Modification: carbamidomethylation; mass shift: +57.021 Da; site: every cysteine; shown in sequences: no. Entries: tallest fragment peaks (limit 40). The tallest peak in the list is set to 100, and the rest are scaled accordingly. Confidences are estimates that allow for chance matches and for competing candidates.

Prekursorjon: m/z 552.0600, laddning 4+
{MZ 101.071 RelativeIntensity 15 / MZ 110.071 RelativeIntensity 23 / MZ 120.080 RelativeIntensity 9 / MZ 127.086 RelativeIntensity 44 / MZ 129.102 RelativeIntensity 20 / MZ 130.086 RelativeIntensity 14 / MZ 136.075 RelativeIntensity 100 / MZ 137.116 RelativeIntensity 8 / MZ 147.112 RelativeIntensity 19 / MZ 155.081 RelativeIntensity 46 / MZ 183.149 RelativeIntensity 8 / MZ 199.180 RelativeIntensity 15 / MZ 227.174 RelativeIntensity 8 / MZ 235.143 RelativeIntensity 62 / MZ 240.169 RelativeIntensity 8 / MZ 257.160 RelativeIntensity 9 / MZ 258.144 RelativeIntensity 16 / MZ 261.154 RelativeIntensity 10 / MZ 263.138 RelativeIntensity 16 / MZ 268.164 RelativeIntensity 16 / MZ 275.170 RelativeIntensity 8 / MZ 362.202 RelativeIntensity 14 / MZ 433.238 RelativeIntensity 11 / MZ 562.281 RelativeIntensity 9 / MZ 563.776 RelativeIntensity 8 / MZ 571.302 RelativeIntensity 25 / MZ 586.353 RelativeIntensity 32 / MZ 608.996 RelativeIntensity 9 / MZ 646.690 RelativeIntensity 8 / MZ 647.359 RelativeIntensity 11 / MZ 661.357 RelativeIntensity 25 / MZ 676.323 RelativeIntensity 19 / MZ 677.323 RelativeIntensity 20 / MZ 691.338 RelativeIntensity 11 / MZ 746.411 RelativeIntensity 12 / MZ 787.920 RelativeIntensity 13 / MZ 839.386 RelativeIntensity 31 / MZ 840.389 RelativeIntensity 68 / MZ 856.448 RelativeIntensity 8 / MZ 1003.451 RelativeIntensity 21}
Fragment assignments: [(101.071, "Imm-Q"), (110.071, "Imm-H"), (127.086, "a2+"), (129.102, "y1-H2O+"), (130.086, "y1-NH3+"), (147.112, "y1+"), (155.081, "b2+"), (240.169, "a3+"), (257.160, "y2-H2O+"), (258.144, "y2-NH3+"), (268.164, "b3+"), (275.170, "y2+"), (571.302, "y15+++"), (586.353, "y5+"), (608.996, "y16+++"), (646.690, "y17+++"), (661.357, "b12++"), (746.411, "b7+"), (787.920, "y14++"), (856.448, "y15++")]
Best candidate: GPILLHDNARPHVAQPTLQK
Certainty: very strong
Bond coverage: 10 of 19
Organism: Homo sapiens

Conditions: The specimen is from Homo sapiens. The sample: strain: HEK293; material: cells; extract: total proteome; method: SILAC labelling; fraction: 09. The proteins had been digested by trypsin. Fragmentation = HCD.